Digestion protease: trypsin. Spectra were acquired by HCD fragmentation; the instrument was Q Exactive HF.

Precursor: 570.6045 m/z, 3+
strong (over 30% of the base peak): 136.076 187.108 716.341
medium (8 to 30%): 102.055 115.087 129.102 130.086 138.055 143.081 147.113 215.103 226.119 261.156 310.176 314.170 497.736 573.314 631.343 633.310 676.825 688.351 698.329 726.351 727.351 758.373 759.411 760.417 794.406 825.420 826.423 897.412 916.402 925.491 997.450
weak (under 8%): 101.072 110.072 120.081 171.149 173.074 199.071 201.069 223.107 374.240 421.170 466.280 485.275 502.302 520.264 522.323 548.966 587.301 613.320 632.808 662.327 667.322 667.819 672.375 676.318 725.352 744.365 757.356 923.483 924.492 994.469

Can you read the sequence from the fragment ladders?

The precursor ion (m/z 570.6045, charge 3+) has a neutral mass of 1708.792 Da.

y series, C-terminal residue first, counted from water plus a proton (19.018):
y1 147.113: +128.095 = K
y2 261.156: +114.043 = N
y3 374.240: +113.084 = L/I
y4 502.302: +128.062 = Q
y5 631.343: +129.041 = E
y6 794.406: +163.063 = Y
y7 897.412: +103.006 = C
y8 994.469: +97.057 = P
End of the y ladder to MH+: 715.33 = an unassigned stretch

The b ions, taken from the N-terminus, build up from a proton (1.007):
b 587.301: +586.294 = an unassigned stretch
b 716.341: +129.040 = E
b 916.402: +200.061 = a gap that could be A + E, or C + P

What the steps support is (586.294 Da)EPCYEQLNK; they leave the rest open. L = Leu or Ile.

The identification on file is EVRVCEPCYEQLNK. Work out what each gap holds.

- EVRVC: calculated 586.290, observed 586.294
Whole peptide: calculated 1708.791 Da, measured 1708.792.

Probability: 99%
Peak identities: y1 +K 147.113; y2 +N 261.156; y3 +L 374.240; y4 +Q 502.302; y5 +E 631.343; y6 +Y 794.406; y7 +C 897.412; y8 +P 994.469; y8^2 497.736; b5 587.301; b6 +E 716.341; b8 +PC 916.402; y1-H2O 129.102; y1-NH3 130.086; y4-NH3 485.275; b4-H2O 466.280; b6-H2O 698.329; a1 102.055; a6 688.351; int. PC-CO 173.074; int. PC 201.069; int. YEQ 421.170; imm(Q) 101.072; imm(Y) 136.076